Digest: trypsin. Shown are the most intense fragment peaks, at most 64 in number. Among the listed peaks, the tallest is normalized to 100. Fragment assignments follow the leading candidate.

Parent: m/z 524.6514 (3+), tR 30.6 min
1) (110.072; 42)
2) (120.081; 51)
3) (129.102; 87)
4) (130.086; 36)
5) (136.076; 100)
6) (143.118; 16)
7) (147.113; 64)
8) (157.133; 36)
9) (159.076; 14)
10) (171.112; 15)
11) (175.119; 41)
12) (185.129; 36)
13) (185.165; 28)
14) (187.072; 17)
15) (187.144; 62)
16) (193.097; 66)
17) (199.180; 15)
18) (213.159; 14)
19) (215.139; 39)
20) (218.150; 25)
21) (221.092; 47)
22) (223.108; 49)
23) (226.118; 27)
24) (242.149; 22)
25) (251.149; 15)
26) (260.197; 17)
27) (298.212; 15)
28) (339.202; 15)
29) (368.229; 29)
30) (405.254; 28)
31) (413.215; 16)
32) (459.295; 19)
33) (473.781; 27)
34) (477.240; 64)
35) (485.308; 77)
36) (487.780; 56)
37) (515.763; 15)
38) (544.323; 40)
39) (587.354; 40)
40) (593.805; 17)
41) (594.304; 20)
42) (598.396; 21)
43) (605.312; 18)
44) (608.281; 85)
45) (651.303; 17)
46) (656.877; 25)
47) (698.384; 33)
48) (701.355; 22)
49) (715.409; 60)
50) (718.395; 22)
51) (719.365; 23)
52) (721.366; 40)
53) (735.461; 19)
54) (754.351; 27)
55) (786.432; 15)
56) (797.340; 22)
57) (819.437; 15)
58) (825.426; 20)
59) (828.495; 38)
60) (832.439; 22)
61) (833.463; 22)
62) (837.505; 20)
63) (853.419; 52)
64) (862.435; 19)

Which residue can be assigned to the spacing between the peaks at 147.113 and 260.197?
The spacing comes out at 113.084. That corresponds to leucine or isoleucine (L/I), residue mass 113.084.

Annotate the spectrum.
immonium H (110.072), y1-H2O (129.102), y1-NH3 (130.086), y1 (147.113), y2 (260.197), IPQ internal (339.202), y6^2 (368.229), y4 (485.308), b8^2 (487.780), b9^2 (544.323), y10^2 (587.354), y5 (598.396), b11^2 (656.877)

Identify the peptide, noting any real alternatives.
1) NRKPELVHIPQLK (near certain)

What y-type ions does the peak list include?
y1, y2, y4, y5, y6 and y10.

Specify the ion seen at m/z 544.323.
The peak at m/z 544.323 belongs to b9^2, i.e. the first 9 residues (NRKPELVHI), charge 2+.

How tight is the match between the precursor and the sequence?
theoretical_mz=524.6509; error=+1.0 ppm.

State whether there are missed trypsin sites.
missed=1; after R2.